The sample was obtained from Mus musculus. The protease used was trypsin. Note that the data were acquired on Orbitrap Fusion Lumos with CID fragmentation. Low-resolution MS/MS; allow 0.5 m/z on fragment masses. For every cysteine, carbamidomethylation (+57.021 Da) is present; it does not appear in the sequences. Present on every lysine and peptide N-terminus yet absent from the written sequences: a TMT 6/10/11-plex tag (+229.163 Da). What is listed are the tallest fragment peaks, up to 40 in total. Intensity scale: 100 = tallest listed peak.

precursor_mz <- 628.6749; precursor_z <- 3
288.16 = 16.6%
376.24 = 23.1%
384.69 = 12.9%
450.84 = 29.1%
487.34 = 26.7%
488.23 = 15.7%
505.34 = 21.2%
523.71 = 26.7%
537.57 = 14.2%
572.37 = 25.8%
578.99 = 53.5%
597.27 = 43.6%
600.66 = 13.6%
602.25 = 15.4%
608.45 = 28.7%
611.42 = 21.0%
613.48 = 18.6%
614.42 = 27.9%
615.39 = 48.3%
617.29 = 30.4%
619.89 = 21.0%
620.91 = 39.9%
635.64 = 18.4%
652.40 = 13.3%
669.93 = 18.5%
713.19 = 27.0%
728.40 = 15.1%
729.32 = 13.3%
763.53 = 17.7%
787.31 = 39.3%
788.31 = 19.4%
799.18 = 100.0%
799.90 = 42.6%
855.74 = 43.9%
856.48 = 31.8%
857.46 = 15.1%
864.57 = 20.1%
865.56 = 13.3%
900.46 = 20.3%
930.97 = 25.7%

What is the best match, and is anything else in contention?
GDAEGQLQQLQQALR, 99%

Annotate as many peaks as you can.
288.16: y2
450.84: b7^2+
487.34: y4
578.99: b9^2+
597.27: y5-H2O
602.25: b4
613.48: y10^2+
615.39: y5
635.64: b10^2+
728.40: y6
763.53: b12^2+
787.31: b6
788.31: b6 isotope
799.90: y14^2+
855.74: b14^2+
856.48: y7
857.46: y7 isotope
900.46: b7

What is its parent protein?
Rootletin (Crocc, Q8CJ40), residues 1799 to 1813.

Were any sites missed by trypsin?
No site was missed.

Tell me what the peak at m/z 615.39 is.
Ion y5 is the peak at m/z 615.39: the last 5 residues (QQALR), charge 1+.